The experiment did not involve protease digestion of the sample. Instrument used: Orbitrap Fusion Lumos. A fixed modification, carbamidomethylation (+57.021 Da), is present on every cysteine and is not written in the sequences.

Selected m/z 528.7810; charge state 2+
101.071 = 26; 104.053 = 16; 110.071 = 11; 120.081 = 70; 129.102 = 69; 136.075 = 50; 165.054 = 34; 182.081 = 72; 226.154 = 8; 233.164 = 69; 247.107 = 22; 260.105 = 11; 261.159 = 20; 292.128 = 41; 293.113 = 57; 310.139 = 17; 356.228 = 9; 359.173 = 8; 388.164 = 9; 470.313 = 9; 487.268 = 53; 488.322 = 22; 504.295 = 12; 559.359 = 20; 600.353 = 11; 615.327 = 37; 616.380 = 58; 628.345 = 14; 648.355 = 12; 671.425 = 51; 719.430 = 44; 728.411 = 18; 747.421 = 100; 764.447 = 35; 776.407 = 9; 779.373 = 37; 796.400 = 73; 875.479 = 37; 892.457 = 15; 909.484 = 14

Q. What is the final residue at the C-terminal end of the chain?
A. The residue is tyrosine (Y).

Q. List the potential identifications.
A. FLKVAGMQY, probability 0.99

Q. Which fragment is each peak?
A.
101.07 Q immonium
104.05 M immonium
120.08 F immonium
136.08 Y immonium
182.08 y1
233.16 a2
260.11 internal MQ
261.16 b2
292.13 y2-H2O
293.11 y2-NH3
310.14 y2
356.23 internal KVAG
359.17 internal VAGM
388.16 internal AGMQ
470.31 b4-H2O
488.32 b4
559.36 b5
616.38 b6
719.43 a7
747.42 b7
779.37 y7-NH3
796.40 y7
875.48 b8
892.46 y8-NH3
909.48 y8